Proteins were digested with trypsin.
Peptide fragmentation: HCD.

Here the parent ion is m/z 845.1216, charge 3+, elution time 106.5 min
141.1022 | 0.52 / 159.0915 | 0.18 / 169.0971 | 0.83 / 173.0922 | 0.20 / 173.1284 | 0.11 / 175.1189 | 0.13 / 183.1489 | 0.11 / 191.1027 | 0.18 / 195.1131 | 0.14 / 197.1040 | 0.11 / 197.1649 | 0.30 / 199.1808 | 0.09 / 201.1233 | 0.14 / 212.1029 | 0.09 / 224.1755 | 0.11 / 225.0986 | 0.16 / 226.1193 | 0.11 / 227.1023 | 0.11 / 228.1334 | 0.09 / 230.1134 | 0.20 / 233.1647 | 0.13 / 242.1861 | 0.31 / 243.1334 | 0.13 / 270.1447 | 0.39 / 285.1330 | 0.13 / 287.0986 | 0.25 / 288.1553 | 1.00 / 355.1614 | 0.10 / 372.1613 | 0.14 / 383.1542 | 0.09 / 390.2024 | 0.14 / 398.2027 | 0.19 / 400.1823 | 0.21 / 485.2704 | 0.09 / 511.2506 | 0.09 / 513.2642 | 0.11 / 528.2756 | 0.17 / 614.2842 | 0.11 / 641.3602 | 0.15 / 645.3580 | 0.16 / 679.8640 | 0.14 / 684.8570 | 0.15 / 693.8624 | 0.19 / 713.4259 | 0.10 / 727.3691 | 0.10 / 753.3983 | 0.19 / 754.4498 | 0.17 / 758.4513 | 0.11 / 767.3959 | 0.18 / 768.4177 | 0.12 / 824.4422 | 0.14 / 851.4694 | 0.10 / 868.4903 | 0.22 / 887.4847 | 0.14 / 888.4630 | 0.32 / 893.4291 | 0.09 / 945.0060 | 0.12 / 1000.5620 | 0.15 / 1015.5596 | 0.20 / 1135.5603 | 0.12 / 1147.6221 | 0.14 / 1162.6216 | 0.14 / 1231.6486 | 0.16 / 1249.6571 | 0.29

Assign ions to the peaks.
y2 +AT (191.1027); y3 +P (288.1553); y6 +KTQ (645.3580); y7 +L (758.4513); y8 +E (887.4847); y9 +I (1000.5620); y10 +F (1147.6221); b2 +KI (242.1861); b5 +GND (528.2756); b6 +L (641.3602); b7 +L (754.4498); b8 +N (868.4903); b9 +F (1015.5596); b10 +F (1162.6216); b11 +S (1249.6571); b12++ +H (693.8624); b13++ +F (767.3959); b15++ +IE (888.4630); b16++ +L (945.0060); y2-H2O (173.0922); y3-H2O (270.1447); y4-H2O (398.2027); b2-H2O (224.1755); b3-H2O++ (141.1022); b5-NH3 (511.2506); b8-NH3 (851.4694); b11-H2O (1231.6486); b12-H2O++ (684.8570); PA internal (169.0971); SH-CO internal (197.1040); TQ-H2O internal (212.1029); SH internal (225.0986); QP internal (226.1193); LN internal (228.1334); TQ internal (230.1134); IE internal (243.1334); HF internal (285.1330); GND internal (287.0986); FIE internal (390.2024); IGND internal (400.1823)

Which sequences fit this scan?
KIGNDLLNFFSHFIELKTQPAT (confidence 0.99)

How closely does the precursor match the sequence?
m/z (calc) = 845.1198; error = +2.1 ppm.